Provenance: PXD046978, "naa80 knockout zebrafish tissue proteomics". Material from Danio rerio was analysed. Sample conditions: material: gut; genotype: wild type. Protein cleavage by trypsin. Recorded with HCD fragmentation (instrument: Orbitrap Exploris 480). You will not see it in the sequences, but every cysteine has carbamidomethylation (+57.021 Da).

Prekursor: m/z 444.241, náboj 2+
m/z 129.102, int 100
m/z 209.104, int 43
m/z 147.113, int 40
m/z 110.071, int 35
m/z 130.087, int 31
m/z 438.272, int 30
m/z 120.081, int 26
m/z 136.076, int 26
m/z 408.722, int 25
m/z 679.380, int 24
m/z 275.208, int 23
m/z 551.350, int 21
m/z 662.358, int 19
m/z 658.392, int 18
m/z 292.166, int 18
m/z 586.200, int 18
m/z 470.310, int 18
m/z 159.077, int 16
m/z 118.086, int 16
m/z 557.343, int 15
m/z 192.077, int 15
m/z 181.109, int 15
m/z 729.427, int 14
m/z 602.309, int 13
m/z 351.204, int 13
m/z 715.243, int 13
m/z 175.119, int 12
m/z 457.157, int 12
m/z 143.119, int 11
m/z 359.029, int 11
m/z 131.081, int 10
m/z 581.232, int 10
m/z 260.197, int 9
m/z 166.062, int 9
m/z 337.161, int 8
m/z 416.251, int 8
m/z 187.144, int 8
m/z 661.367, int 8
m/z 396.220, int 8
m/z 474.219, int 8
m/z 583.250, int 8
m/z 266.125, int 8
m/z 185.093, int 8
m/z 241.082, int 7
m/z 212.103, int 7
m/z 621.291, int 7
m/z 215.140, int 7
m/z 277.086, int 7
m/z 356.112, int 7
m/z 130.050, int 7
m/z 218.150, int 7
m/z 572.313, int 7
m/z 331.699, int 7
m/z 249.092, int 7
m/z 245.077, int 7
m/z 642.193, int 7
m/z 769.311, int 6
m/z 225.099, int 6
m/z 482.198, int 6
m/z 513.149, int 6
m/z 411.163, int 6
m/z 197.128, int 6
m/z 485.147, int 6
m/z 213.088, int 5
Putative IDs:
#1 AHQSIGFK - 0.98
Theoretical neutral mass: 886.4661 Da
Backbone bonds with an ion: 5 of 7
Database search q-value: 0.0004
Observed mass: 886.467 Da
Peptide ends: one end was not made by the enzyme
Order not shown by the fragments: S4-I5, G6-F7
Peak assignments: immonium H at 110.071 | immonium F at 120.081 | y1-H2O at 129.102 | y1-NH3 at 130.087 | y1 at 147.113 | a2 at 181.109 | b2 at 209.104 | b3 at 337.161 | y3 at 351.204 | y7++ at 408.722 | y6-H2O at 661.367 | y6-NH3 at 662.358 | y6 at 679.380